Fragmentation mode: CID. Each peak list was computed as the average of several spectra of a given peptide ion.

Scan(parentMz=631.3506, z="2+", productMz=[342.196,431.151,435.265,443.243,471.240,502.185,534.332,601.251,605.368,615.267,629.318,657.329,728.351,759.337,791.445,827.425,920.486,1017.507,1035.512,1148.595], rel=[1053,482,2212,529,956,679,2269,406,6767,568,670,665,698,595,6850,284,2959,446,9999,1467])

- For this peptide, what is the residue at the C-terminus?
  Arginine (R).

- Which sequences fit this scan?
  LLDEWAVFIR [0.99]

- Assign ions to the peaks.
  m/z 342.196: b3
m/z 431.151: internal DEW
m/z 435.265: y3
m/z 443.243: a4
m/z 471.240: b4
m/z 502.185: internal DEWA
m/z 534.332: y4
m/z 605.368: y5
m/z 728.351: b6
m/z 791.445: y6
m/z 827.425: b7
m/z 920.486: y7
m/z 1017.507: y8-H2O
m/z 1035.512: y8
m/z 1148.595: y9